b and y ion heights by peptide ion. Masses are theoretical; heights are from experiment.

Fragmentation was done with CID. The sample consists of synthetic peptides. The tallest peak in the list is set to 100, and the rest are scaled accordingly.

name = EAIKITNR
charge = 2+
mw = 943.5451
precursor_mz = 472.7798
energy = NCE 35
     mass        RA       Ion
-----------------------------
  175.119        16        y1
  201.087        21        b2
  289.162         5        y2
  314.171        11        b3
  316.198        32    y5(2+)
  372.740        37    y6(2+)
  385.724        11    b7(2+)
  390.210        74        y3
  408.259        32    y7(2+)
  442.266        11        b4
  503.294       100        y4
  555.350        11        b5
  631.389        58        y5
  744.473        11        y6

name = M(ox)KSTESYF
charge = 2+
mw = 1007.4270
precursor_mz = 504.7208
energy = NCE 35
     mass        RA       Ion
-----------------------------
  166.086        38        y1
  276.138         6        b2
  329.150        22        y2
  340.650         2    b6(2+)
  363.170         3        b3
  416.182         9        y3
  422.181        43    b7(2+)
  431.203         7    y7(2+)
  464.217         6        b4
  545.224         4        y4
  593.260        19        b5
  646.272         2        y5
  680.292        29        b6
  733.304         5        y6
  843.355       100        b7
  861.399         2        y7

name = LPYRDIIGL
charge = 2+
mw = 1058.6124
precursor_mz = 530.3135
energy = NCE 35
     mass        RA       Ion
-----------------------------
  189.123        33        y2
  211.144         4        b2
  302.207        12        y3
  323.171         2    b5(2+)
  374.207         2        b3
  379.713        16    b6(2+)
  415.292         1        y4
  425.245         2    y7(2+)
  436.255        42    b7(2+)
  464.766        25    b8(2+)
  473.771       100    y8(2+)
  645.336         7        b5
  686.420         3        y6
  758.420        48        b6
  849.483        20        y7
  871.504        96        b7
  928.525        15        b8
  946.536        11        y8

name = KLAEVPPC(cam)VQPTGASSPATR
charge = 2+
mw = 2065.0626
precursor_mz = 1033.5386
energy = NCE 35
     mass        RA       Ion
-----------------------------
  444.257         2        y4
  541.334        19        b5
  610.329         1   b11(2+)
  618.321         2        y6
  638.387         2        b6
  666.322         1   y13(2+)
  689.358         2        y7
  714.849         2   y14(2+)
  735.440         1        b7
  746.379         3        y8
  763.375       100   y15(2+)
  811.914         1   b16(2+)
  812.909         3   y16(2+)
  847.427         4        y9
  877.431         2   y17(2+)
  895.471         1        b8
  912.949         1   y18(2+)
  944.480        14       y10
  946.483         1   b19(2+)
  969.491        27   y19(2+)
  994.539         6        b9
 1072.538         5       y11
 1122.598         6       b10
 1171.607         4       y12
 1331.637         3       y13
 1428.690         7       y14
 1448.757         1       b14
 1525.743        89       y15
 1622.821         1       b16
 1624.811         4       y16
 1891.958         1       b19

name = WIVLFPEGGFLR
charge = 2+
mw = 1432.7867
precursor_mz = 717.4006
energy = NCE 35
     mass        RA       Ion
-----------------------------
  300.171        18        b2
  399.239        18        b3
  461.743         2    y8(2+)
  512.323        13        b4
  518.285         2    y9(2+)
  549.314         3        y5
  567.819         3   y10(2+)
  659.392        39        b5
  678.357         1        y6
  775.410       100        y7
  922.478        52        y8
 1035.562        28        y9
 1134.631        30       y10